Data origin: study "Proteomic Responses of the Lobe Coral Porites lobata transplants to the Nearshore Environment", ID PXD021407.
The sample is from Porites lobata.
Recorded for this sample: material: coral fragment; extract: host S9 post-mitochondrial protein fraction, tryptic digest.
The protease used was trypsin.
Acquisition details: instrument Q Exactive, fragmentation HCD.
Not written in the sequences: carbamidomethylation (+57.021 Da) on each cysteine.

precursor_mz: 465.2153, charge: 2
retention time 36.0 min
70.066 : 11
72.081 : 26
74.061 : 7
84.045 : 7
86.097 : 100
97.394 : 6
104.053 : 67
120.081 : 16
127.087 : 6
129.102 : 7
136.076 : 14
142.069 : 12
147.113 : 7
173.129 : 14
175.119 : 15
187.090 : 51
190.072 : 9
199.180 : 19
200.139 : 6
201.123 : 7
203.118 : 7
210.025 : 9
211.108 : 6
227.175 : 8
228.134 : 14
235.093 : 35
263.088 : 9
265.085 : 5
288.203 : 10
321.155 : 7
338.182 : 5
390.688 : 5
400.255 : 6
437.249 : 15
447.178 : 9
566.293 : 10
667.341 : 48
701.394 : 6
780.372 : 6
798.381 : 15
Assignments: y1 = 175.119, y2 = 338.182, y3 = 437.249, y4 = 566.293, y5 = 667.341, y6 = 798.381, b2 = 263.088, y2-NH3 = 321.155, y6-H2O = 780.372, y6-H2O(2+) = 390.688, a2 = 235.093, immonium V = 72.081, immonium T = 74.061, immonium E-H2O = 84.045, immonium M = 104.053, immonium Y = 136.076
Likeliest peptide: MMTEVYR
Confidence: 0.99
PTMs: none
Formula: C39H64N10O12S2
Calculated mass: 928.4147 Da
Precursor error: +1.5 ppm
Explained intensity: 45%
Cleavages seen: 6 of 6
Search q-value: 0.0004
Species: Porites lobata
Precursor neutral mass: 928.416 Da